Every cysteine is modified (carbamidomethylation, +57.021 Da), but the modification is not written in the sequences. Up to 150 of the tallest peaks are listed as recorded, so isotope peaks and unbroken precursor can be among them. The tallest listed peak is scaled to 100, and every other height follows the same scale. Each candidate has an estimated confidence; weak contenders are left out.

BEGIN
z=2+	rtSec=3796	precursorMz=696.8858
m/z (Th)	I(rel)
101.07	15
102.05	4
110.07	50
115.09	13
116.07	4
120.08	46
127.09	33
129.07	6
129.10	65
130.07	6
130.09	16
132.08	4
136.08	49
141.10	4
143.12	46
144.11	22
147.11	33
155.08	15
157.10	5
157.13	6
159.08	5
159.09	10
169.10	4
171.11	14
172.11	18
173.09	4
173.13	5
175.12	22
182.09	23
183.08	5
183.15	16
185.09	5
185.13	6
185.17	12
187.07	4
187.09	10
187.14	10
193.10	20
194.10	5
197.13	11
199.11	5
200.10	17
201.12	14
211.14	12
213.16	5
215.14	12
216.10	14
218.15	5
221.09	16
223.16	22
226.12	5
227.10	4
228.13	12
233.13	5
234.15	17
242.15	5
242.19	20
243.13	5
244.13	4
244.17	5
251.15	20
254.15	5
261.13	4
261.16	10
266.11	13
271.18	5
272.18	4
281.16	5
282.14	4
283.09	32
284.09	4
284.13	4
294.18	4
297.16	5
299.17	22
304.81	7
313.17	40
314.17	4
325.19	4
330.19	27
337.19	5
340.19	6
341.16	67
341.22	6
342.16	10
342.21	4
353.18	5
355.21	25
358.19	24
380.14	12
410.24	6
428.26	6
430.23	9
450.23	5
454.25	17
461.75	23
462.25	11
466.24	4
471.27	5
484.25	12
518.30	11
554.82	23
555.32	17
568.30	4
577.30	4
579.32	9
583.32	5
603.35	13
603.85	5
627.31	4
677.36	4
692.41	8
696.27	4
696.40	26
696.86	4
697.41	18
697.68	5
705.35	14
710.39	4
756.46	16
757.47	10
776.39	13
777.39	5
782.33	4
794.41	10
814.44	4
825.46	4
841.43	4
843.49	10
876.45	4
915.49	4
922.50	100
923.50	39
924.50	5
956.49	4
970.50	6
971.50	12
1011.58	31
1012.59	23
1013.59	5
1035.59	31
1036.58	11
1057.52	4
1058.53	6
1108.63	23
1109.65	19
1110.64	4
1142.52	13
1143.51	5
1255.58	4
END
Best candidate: [+43.0058]-KWLPELVEHAK (confidence 0.99)
Modified residues: carbamylation on the N-terminus | Chemical formula: C65H101N17O17 | Calculated mass: 1391.7561 Da | Mass error: +0.7 ppm | Intensity explained: 34% | Backbone bonds with an ion: 8 of 10 | Source protein: Methylmalonate-semialdehyde/malonate-semialdehyde dehydrogenase [acylating], mitochondrial (ALDH6A1, Q02252) | Protein positions: 331-341 | Observed mass: 1391.757 Da
Peak annotations: y1 +K = 147.11 | y2 +A = 218.15 | y3 +H = 355.21 | y4 +E = 484.25 | y5 +V = 583.32 | y8 +PEL = 922.50 | y8++ = 461.75 | y9 +L = 1035.59 | y9++ = 518.30 | b1 +[+43.0058]-K = 172.11 | b2 +W = 358.19 | b3 +L = 471.27 | y1-H2O = 129.10 | y1-NH3 = 130.09 | y2-NH3 = 201.12 | y4-H2O = 466.24 | b2-NH3 = 341.16 | b3-NH3 = 454.25 | a1 = 144.11 | a2 = 330.19 | int LPE = 340.19 | int PELVE = 568.30 | E immonium = 102.05 | H immonium = 110.07 | W immonium = 159.09 | b2-NH3 13C = 342.16 | y8++ 13C = 462.25 | y8 13C = 923.50 | y8 13C2 = 924.50

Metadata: Material from Homo sapiens was analysed. Conditions of this sample: material: liver tissue; method: LC-MS/MS, Q Exactive HF. Protease: trypsin. Spectra were acquired by HCD fragmentation.